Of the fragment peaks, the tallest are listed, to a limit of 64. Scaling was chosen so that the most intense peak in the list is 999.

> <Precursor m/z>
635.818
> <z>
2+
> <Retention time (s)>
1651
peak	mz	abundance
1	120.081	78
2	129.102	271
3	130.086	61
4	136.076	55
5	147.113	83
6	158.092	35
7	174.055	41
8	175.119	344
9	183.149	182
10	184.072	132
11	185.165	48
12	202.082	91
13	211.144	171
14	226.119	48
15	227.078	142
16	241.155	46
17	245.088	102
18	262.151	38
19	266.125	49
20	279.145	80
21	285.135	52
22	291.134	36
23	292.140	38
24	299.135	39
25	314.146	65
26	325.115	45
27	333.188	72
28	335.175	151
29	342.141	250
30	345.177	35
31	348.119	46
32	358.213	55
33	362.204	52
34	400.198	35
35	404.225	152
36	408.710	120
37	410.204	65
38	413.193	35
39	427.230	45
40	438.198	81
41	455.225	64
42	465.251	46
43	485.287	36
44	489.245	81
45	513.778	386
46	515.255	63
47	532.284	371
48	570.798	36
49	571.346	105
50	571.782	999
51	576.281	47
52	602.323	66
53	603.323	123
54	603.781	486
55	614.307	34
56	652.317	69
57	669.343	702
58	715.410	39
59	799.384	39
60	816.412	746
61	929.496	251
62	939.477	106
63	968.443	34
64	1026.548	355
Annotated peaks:
- y(1), 175.12
- y(2), 262.15
- y(3), 333.19
- y(4), 404.23
- y(5), 532.28
- y(6), 669.34
- y(6)(2+), 335.18
- y(7), 816.41
- y(7)(2+), 408.71
- y(8), 929.50
- y(8)(2+), 465.25
- y(9), 1026.55
- y(9)(2+), 513.78
- y(10)(2+), 570.80
- b(2), 245.09
- b(3), 342.14
- b(4), 455.23
- y(1)-NH3, 158.09
- y(5)-NH3, 515.26
- y(6)-NH3, 652.32
- y(7)-NH3, 799.38
- y(7)-NH3(2+), 400.20
- b(2)-H2O, 227.08
- b(3)-NH3, 325.12
- b(4)-NH3, 438.20
- a(3), 314.15
- a(4), 427.23
- int. PL-CO, 183.15
- int. PL, 211.14
- int. HQ, 266.13
- int. FH, 285.14
- int. PLF, 358.21
- int. FHQ, 413.19
- immonium F, 120.08
Putative peptide: [Carbamyl]-SNPLFHQAASR 0.99
Modified residues: carbamylation on the N-terminus | Share of listed intensity explained: 61% | Bonds covered: 10 of 10 | Organism: Homo sapiens | Precursor neutral mass: 1269.621 Da | Residues whose order the peaks leave open: none

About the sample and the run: Sample organism: Homo sapiens. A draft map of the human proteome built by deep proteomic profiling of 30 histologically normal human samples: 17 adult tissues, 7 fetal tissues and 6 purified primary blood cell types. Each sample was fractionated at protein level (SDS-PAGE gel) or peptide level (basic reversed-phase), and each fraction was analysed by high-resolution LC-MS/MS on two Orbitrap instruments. The sample: clinical group: histologically normal; time: adult; material: natural killer cells; extract: basic reversed-phase peptide fractionation; method: basic reversed-phase fractionation, LTQ Orbitrap Elite; fraction: 09. The proteins were cleaved with trypsin. Ion dissociation was performed by HCD.